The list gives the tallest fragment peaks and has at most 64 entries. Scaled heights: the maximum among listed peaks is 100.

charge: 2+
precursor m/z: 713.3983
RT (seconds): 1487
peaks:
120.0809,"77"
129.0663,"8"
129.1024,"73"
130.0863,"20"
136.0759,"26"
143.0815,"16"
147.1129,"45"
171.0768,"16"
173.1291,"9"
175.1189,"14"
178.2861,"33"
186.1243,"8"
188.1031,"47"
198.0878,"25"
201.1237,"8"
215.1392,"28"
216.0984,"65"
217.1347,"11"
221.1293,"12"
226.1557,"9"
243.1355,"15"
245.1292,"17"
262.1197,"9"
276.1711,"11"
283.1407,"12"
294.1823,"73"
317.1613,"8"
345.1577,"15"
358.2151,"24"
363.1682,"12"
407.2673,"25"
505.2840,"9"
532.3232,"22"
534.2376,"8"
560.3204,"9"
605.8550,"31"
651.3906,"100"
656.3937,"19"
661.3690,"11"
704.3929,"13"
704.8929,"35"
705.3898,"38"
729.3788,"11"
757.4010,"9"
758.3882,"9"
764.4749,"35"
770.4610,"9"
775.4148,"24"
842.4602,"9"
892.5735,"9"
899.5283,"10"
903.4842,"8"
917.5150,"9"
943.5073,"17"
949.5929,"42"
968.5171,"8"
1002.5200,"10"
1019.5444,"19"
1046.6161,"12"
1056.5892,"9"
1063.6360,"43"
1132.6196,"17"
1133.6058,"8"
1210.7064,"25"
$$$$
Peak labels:
y1+ +K 147.1129
y2+ +F 294.1823
y3+ +L 407.2673
y5+ +PF 651.3906
y6+ +L 764.4749
y7+ +K 892.5735
y8+ +G 949.5929
y9+ +N 1063.6360
y9++ 532.3232
y10+ +F 1210.7064
y10++ 605.8550
b2+ +NT 216.0984
b3+ +F 363.1682
b5+ +NG 534.2376
b7+ +KL 775.4148
b9+ +PF 1019.5444
b10+ +L 1132.6196
y1-H2O+ 129.1024
y1-NH3+ 130.0863
y2-H2O+ 276.1711
y9-NH3+ 1046.6161
b2-H2O+ 198.0878
b3-H2O+ 345.1577
b7-H2O+ 757.4010
b7-NH3+ 758.3882
b9-NH3+ 1002.5200
a2+ 188.1031
precursor-H2O++ 704.3929
precursor-NH3++ 704.8929
internal GK 186.1243
internal PF-CO 217.1347
internal PF 245.1292
internal FN 262.1197
internal LPF 358.2151
internal PFLF 505.2840
F immonium 120.0809
precursor-NH3++ isotope 705.3898
Possible peptides: {"NTFNGKLPFLFK": "very strong"}
Theoretical neutral mass: 1424.7816 Da | Matched intensity: 75% | Bonds covered: 9 of 11 | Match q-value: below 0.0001 | Organism: Mus musculus

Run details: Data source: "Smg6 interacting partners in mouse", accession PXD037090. Biological source: Mus musculus. Experimental condition: material: chromatoid body from testis; genotype: control (Smg6 floxed, Ngn3-Cre negative); extract: DDX4 immunoprecipitation (chromatoid body isolation). The proteins had been digested by trypsin. Instrument: LTQ Orbitrap Elite (fragmentation by HCD).